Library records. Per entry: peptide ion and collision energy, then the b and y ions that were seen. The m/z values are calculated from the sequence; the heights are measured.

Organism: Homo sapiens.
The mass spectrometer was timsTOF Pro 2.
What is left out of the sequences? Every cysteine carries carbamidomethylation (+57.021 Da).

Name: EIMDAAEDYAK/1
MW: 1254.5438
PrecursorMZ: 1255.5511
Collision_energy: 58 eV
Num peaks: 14
381.213 81 y3
489.201 70 b4
496.240 100 y4
560.238 39 b5
625.283 73 y5
631.276 81 b6
696.320 66 y6
760.318 42 b7
767.357 16 y7
875.345 52 b8
882.384 34 y8
1013.424 62 y9
1038.408 38 b9
1109.446 16 b10

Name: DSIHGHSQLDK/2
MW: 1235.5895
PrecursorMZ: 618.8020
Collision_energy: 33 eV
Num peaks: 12
375.224 15 y3
453.209 78 b4
510.231 69 b5
590.314 58 y5
647.290 45 b6
727.373 36 y6
734.322 39 b7
784.395 63 y7
862.380 18 b8
921.454 43 y8
975.464 100 b9
1090.491 16 b10

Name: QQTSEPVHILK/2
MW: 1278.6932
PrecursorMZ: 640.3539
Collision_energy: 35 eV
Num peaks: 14
257.124 49 b2
260.197 32 y2
358.172 19 b3
373.281 36 y3
445.204 45 b4
510.340 63 y4
574.247 40 b5
609.408 20 y5
706.461 100 y6
770.368 7 b7
835.504 31 y7
907.427 21 b8
922.536 42 y8
1023.583 37 y9

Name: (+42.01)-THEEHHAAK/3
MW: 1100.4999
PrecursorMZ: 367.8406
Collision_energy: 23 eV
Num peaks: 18
213.627 73 y4²⁺
218.150 52 y2
281.124 58 b2
282.156 50 y5²⁺
289.187 36 y3
338.638 76 b5²⁺
346.677 52 y6²⁺
407.167 100 b6²⁺
410.167 42 b3
411.199 77 y7²⁺
426.246 89 y4
442.686 63 b7²⁺
478.204 30 b8²⁺
479.728 41 y8²⁺
539.210 48 b4
563.305 11 y5
676.269 30 b5
692.347 56 y6

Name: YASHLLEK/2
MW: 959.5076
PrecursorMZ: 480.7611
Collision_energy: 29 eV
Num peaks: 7
459.199 100 b4
502.324 71 y4
572.283 95 b5
639.382 55 y5
685.367 31 b6
726.414 31 y6
797.452 60 y7

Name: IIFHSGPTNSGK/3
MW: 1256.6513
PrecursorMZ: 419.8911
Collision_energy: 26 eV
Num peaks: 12
291.166 44 y3
405.209 12 y4
442.715 100 y9²⁺
506.257 44 y5
516.249 40 y10²⁺
556.280 9 b11²⁺
572.791 56 y11²⁺
603.310 37 y6
655.356 9 b6
660.331 32 y7
747.363 63 y8
884.422 40 y9